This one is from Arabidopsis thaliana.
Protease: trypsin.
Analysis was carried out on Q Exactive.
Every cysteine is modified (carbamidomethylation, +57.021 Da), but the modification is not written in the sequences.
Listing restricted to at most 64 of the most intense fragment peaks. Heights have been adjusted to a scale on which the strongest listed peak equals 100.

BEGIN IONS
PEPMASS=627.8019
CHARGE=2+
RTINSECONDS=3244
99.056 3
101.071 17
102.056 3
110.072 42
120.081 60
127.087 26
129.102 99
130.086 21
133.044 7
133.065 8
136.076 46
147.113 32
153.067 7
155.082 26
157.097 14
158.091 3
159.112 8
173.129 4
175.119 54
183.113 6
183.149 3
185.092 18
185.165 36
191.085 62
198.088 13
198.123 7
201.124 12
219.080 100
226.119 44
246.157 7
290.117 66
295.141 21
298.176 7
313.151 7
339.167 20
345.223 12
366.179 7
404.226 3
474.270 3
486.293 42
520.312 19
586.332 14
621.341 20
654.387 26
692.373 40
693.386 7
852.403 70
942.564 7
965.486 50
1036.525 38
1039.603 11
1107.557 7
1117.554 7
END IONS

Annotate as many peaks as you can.
E immonium at 102.056; F immonium at 120.081; C(cam) immonium at 133.044; b2-CH4SO at 155.082; y1-NH3 at 158.091; y1 at 175.119; a2 at 191.085; b2 at 219.080; b3-CH4SO at 226.119; y2 at 246.157; b3 at 290.117; y3 at 345.223; y4 at 474.270; y5 at 621.341; y6 at 692.373; y7 at 852.403; y8 at 965.486; y9 at 1036.525; y10 at 1107.557

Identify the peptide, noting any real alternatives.
M[+15.9949]AALCAFEVAR
P(correct): 0.99

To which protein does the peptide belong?
(thale cress) hypothetical protein (AT9943_LOCUS23186, A0A7G2FN03), residues 469 to 479; number of other genes with the same peptide: 5.

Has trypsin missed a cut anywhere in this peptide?
None present.

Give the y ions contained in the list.
y1, y2, y3, y4, y5, y6, y7, y8, y9 and y10.